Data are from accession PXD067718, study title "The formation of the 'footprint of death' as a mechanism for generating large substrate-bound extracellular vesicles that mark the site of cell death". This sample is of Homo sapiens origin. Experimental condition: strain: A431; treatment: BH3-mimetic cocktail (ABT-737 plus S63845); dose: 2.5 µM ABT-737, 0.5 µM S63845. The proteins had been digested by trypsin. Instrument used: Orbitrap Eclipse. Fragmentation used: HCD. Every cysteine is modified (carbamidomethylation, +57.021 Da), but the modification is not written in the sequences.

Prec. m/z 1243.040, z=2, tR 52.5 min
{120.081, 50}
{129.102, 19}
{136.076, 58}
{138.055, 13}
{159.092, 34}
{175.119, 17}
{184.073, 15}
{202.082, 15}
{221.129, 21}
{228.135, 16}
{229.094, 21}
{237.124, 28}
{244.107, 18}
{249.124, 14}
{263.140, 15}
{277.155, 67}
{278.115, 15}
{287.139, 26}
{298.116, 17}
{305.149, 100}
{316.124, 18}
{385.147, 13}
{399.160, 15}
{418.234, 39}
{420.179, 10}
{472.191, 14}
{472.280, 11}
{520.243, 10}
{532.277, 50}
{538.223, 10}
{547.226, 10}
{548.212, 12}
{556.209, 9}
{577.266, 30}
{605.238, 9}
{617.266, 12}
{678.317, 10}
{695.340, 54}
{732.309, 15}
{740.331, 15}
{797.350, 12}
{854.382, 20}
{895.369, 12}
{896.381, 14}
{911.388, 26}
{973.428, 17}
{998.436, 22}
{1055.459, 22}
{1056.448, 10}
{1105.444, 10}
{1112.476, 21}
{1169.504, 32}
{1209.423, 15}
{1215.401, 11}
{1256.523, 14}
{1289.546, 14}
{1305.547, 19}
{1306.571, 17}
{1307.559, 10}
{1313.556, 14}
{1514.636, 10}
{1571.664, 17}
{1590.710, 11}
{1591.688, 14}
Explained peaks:
* 120.081 = F immonium
* 136.076 = Y immonium
* 159.092 = W immonium
* 184.073 = int(NS-H2O)
* 202.082 = int(NS)
* 221.129 = int(TF-CO)
* 228.135 = int(IN)
* 229.094 = int(NN)
* 237.124 = y2
* 244.107 = int(GW)
* 249.124 = int(TF)
* 277.155 = a2
* 278.115 = int(NY)
* 287.139 = b2-H2O
* 298.116 = int(NNS-H2O)
* 305.149 = b2
* 316.124 = int(NNS)
* 418.234 = b3
* 472.191 = int(GWNN)
* 532.277 = b4
* 678.317 = b5-NH3
* 695.340 = b5
* 896.381 = y8
* 973.428 = b7
* 1305.547 = b10
Plausible peptides:
* [Acetyl]-VYINYYDM[Oxidation]NAANVGWNNSTFA | 0.40
* none of these | 0.60